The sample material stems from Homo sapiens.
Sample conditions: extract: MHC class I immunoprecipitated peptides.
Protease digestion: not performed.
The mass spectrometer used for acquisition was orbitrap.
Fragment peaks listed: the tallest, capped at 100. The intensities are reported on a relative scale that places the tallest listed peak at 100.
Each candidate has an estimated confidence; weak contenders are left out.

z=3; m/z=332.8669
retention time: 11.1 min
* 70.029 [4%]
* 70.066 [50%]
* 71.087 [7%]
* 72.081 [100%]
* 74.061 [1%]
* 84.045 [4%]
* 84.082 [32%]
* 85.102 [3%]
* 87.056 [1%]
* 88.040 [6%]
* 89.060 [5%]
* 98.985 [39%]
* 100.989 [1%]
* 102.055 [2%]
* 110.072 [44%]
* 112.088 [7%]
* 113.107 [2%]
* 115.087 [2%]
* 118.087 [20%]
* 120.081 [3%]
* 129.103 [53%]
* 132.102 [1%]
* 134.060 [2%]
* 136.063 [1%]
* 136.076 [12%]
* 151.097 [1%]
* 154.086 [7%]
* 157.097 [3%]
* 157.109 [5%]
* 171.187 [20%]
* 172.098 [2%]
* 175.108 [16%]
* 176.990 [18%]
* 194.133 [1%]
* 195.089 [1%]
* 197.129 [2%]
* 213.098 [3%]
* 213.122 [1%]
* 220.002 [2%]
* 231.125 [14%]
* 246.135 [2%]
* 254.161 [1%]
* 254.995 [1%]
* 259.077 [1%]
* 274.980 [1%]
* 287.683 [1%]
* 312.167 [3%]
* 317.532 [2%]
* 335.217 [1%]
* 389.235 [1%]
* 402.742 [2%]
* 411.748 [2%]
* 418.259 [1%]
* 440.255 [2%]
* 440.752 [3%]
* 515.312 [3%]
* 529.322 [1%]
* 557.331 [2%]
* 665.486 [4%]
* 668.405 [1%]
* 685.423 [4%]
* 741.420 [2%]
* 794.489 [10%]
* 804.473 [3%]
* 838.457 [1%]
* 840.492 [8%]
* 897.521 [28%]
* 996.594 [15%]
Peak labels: y(1) (118.087); y(2) (175.108); y(3) (312.167); y(4) (440.255); y(7) (840.492); b(2) (254.161); b(4) (557.331); b(5) (685.423); b(6)++ (411.748); y(2)-H2O (157.097); b(5)-NH3 (668.405); b(6)-H2O (804.473); b(6)-H2O++ (402.742); internal HG (195.089); internal PFRK (529.322); Imm-P (70.066); Imm-V (72.081); Imm-K-NH3 (84.082); Imm-H (110.072); Imm-R-NH3 (112.088); Imm-F (120.081)
Match: RPFRKHGV [confident, 99%]
Mods: none
Formula: C45H73N17O9
Theoretical neutral mass: 995.5777 Da
Error: +1.2 ppm
Share of listed intensity explained: 50%
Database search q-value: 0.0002
Protein: Large ribosomal subunit protein eL21 (RPL21, P46778)
Neutral mass: 995.579 Da
Residues whose order the peaks leave open: F3-R4